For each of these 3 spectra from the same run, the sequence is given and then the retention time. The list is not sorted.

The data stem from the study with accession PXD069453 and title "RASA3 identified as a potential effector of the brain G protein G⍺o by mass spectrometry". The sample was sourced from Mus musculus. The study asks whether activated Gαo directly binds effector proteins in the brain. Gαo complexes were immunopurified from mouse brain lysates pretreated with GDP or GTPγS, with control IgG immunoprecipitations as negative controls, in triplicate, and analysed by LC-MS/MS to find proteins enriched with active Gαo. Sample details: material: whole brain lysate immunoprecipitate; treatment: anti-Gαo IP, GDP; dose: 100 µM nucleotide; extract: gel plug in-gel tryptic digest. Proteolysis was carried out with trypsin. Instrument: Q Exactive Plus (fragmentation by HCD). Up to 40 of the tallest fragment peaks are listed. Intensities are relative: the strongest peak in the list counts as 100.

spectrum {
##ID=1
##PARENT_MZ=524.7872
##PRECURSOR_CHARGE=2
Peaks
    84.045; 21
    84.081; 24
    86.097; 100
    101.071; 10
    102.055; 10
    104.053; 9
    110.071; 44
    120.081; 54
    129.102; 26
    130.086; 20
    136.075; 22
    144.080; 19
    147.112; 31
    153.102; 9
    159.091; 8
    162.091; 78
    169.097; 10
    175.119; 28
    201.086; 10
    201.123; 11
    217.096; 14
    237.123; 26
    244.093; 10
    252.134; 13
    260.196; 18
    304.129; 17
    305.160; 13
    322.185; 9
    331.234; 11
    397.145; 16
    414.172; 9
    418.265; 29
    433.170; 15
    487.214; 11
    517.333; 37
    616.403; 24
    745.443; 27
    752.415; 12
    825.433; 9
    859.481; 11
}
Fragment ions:
mz,ion
147.112,y_1 +K
260.196,y_2 +L
331.234,y_3 +A
418.265,y_4 +S
517.333,y_5 +V
616.403,y_6 +V
745.443,y_7 +E
859.481,y_8 +N
304.129,b_2 +[+42.0106]-FN
433.170,b_3 +E
129.102,y_1-18
130.086,y_1-17
201.123,y_4-17^2
162.091,a_1
244.093,int. NE
84.045,imm(E-18)
84.081,imm(K-17)
86.097,imm(L/I)
102.055,imm(E)
120.081,imm(F)
First choice: [+42.0106]-FNEVVSALK, probability 0.90
Eluted at 118.3 min

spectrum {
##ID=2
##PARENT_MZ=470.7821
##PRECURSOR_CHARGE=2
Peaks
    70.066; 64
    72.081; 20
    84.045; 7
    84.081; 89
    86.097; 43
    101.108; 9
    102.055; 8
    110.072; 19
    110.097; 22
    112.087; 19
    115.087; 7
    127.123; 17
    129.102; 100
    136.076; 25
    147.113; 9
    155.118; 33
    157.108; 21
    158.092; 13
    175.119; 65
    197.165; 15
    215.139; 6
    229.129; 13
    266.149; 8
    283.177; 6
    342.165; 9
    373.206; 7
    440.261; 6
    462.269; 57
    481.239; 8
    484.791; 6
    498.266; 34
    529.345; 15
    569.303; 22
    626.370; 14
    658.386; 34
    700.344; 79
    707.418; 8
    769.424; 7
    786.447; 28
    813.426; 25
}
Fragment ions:
mz,ion
175.119,y_1 +R
529.345,y_5
658.386,y_6 +E
786.447,y_7 +Q
155.118,b_1 +[+26.0157]-K
283.177,b_2 +Q
157.108,y_1-18
158.092,y_1-17
229.129,y_2-17
769.424,y_7-17
266.149,b_2-17
127.123,a_1
462.269,p-17^2
72.081,imm(V)
84.045,imm(E-18)
84.081,imm(K-17)
86.097,imm(L/I)
101.108,imm(K)
102.055,imm(E)
112.087,imm(R-17)
First choice: [+26.0157]-KQEALVAR, probability 0.90
Eluted at 35.5 min

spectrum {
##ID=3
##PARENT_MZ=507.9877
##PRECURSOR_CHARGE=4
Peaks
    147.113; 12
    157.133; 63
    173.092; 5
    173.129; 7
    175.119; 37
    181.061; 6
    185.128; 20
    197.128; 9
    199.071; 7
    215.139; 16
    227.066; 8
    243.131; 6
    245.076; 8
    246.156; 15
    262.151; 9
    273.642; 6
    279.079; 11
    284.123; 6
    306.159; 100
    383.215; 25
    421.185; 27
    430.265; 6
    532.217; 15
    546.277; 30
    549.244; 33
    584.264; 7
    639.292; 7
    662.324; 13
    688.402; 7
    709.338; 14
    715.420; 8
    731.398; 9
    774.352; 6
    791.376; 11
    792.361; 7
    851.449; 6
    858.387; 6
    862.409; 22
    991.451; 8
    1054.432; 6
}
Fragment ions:
mz,ion
175.119,y_1 +R
306.159,y_2 +M
421.185,y_3 +D
549.244,y_4 +Q
662.324,y_5 +I
791.376,y_6 +Q[+0.9840]
862.409,y_7 +A
991.451,y_8 +E
858.387,y_14^2
185.128,b_2 +AL
584.264,b_10^2
532.217,y_4-17
774.352,y_6-17
792.361,y_13-17^2
157.133,a_2
227.066,int. ED-18
245.076,int. ED
First choice: ALEDETKNHEAQ[+0.9840]IQDMR, probability 0.99
Eluted at 62.6 min